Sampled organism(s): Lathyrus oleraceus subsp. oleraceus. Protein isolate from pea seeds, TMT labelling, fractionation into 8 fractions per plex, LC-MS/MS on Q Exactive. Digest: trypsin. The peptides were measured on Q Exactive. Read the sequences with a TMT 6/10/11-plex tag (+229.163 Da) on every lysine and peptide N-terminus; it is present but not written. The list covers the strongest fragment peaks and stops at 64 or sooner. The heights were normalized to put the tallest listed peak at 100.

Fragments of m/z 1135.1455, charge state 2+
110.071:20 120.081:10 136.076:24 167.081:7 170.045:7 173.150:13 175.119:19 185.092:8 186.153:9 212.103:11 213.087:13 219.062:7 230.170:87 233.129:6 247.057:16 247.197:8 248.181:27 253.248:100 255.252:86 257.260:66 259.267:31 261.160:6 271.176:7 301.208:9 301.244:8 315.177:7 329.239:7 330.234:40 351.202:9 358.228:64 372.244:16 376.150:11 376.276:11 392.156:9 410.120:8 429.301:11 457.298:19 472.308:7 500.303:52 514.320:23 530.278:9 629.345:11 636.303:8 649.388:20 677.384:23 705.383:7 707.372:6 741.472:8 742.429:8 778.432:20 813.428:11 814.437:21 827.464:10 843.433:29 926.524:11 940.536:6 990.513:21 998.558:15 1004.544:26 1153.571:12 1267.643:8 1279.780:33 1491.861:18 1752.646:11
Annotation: {"120.08": "immonium F", "136.08": "immonium Y", "175.12": "y1+", "230.17": "intact tag", "271.18": "y2-NH3+", "330.23": "a1+", "358.23": "b1+", "376.15": "internal-PDY", "429.30": "a2+", "457.30": "b2+", "514.32": "b3+", "636.30": "internal-PDYLF", "649.39": "a4+", "677.38": "b4+", "778.43": "b5+", "990.51": "b7+", "1153.57": "b8+", "1279.78": "y10+", "1491.86": "y12+"}
Rank 1: QVGYTPDYLFLLQTILR, 0.99
PTMs: only the fixed ones; Elemental formula: C105[13C]4H170N23[15N]O28; Calculated monoisotopic mass: 2268.2721 Da; Intensity explained: 37%; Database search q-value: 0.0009; Precursor neutral mass: 2268.276 Da